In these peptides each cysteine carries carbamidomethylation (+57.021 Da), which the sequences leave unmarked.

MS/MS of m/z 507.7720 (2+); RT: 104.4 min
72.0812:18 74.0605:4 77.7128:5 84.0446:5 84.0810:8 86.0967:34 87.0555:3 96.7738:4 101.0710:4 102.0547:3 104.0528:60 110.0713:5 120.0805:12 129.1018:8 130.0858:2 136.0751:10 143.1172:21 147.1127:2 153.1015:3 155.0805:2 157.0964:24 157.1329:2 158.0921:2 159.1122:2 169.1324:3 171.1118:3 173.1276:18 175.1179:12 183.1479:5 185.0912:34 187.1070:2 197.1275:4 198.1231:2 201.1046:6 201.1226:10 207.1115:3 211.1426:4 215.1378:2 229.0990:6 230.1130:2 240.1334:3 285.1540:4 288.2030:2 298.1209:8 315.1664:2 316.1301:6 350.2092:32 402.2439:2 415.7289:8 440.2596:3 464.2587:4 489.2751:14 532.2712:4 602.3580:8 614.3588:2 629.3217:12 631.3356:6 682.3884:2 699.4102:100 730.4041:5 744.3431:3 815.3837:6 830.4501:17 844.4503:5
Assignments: 699.4102 = y6+; 104.0528 = imm(M); 86.0967 = imm(L/I); 185.0912 = b2+; 350.2092 = y6++; 157.0964 = a2+; 72.0812 = imm(V); 173.1276 = internal-IS-CO; 830.4501 = y7+; 489.2751 = y4+; 175.1179 = y1+; 201.1226 = internal-IS; 298.1209 = b3-H2O+; 602.3580 = y5+; 415.7289 = y7++; 201.1046 = internal-PM-CO; 316.1301 = b3+; 229.0990 = internal-PM; 183.1479 = internal-PI-CO; 84.0446 = imm(Q-NH3); 211.1426 = internal-PI; 101.0710 = imm(Q); 464.2587 = y8++; 158.0921 = y1-NH3+; 682.3884 = y6-NH3+; 187.1070 = internal-SV; 402.2439 = y3+; 159.1122 = internal-SV-CO; 315.1664 = internal-SVQ
Possible identities:
1. SPMPISVQR (prob. 99%)
Mods: none | Elemental formula: C43H75N13O13S | Precursor mass error: -3.3 ppm | Share of listed intensity explained: 73% | Observed mass: 1013.529 Da | Termini: one end was not made by the enzyme | Order not shown by the fragments: V7-Q8

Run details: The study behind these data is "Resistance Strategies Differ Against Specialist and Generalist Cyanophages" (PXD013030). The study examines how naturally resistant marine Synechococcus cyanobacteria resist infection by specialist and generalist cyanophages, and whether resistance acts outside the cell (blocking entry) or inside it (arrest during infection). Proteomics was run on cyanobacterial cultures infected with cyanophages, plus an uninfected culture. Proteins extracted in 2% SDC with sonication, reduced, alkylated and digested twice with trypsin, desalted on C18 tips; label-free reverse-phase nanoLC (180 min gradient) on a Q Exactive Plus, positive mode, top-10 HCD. Recorded for this sample: organism: Synechococcus; treatment: cyanophage infection. The digest was prepared with trypsin. Frag. method: HCD.